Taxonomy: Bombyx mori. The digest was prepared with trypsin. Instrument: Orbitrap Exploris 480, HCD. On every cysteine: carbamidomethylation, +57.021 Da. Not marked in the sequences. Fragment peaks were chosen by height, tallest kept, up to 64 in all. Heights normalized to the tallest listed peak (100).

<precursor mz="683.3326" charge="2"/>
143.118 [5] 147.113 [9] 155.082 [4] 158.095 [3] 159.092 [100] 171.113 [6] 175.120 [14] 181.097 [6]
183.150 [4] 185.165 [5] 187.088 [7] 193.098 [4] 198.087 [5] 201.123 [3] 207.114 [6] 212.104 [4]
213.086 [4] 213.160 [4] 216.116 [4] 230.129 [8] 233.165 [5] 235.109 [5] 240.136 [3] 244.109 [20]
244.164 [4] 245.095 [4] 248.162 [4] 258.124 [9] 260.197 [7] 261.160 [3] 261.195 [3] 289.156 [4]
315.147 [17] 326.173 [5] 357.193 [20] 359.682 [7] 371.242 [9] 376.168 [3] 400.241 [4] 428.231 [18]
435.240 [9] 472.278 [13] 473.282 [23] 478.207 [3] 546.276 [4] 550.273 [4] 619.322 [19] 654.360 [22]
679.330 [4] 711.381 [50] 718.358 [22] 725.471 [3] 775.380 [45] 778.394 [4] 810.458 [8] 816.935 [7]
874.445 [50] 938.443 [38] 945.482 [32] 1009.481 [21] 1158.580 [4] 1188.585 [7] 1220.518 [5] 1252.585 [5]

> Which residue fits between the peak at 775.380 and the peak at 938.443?
The gap is 163.063, which matches tyrosine (Y), residue mass 163.063.

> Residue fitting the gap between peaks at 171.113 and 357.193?
Here the gap is 186.080, a match for tryptophan (W) with its residue mass of 186.079.

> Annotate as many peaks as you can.
175.12 [y1]; 435.24 [y3]; 718.36 [y6]; 359.68 [y6^2]; 775.38 [y7]; 938.44 [y8]; 1009.48 [y9]; 1252.59 [y11]; 171.11 [b2]; 357.19 [b3]; 428.23 [b4]; 158.10 [y1-NH3]; 371.24 [y3-CH4SO]; 654.36 [y6-CH4SO]; 711.38 [y7-CH4SO]; 874.45 [y8-CH4SO]; 945.48 [y9-CH4SO]; 1188.59 [y11-CH4SO]; 143.12 [a2]; 155.08 [internal GP]; 207.11 [internal AY-CO]; 216.12 [internal GW-CO]; 230.13 [internal WA-CO]; 235.11 [internal AY]; 244.11 [internal GW]; 258.12 [internal WA]; 315.15 [internal GWA]; 478.21 [internal GWAY]; 159.09 [imm(W)]

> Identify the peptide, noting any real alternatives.
IGWAYGPADLM(ox)R
Reliability: 99%